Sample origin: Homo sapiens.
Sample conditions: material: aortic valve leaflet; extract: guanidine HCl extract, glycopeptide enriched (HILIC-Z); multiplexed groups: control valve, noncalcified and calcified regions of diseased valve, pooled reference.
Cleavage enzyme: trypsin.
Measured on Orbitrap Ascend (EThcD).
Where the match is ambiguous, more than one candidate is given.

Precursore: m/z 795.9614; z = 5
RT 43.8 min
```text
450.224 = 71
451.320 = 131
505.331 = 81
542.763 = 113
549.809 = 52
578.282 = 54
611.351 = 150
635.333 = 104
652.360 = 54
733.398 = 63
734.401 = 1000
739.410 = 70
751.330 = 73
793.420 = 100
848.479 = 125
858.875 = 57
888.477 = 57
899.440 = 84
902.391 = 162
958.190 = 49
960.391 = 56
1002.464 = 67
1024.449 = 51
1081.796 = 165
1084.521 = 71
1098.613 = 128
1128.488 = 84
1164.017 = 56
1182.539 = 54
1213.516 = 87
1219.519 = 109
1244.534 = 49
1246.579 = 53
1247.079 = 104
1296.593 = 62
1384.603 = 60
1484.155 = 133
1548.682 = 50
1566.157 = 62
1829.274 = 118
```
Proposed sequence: [TMTpro]-DSQVPGPIGC[Carbamidomethyl]NC[Carbamidomethyl]DPQGSVSSQC[Carbamidomethyl]DAAGQC[Carbamidomethyl]QC[Carbamidomethyl]K[TMTpro]
Match probability: 99%
Formula: C145[13C]14H257N45[15N]4O59S5 | Calculated monoisotopic mass: 3974.7571 Da | Mass error: +3.4 ppm | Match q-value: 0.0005 | Taxon: Homo sapiens | Order not shown by the fragments: D1-Q3, P7-I8, G9-V18, S20-Q21, C22-A24, G26-Q27
Peak annotations: 451.320 y_1; 611.351 y_2; 739.410 y_3; 899.440 y_4; 450.224 y_4^2; 1084.521 y_6; 542.763 y_6^2; 578.282 y_7^2; 751.330 y_10^2; 858.875 y_12^2; 902.391 y_13^2; 635.333 b_3; 734.401 b_4; 888.477 b_6; 1098.613 b_8; 652.360 c_3; 848.479 c_5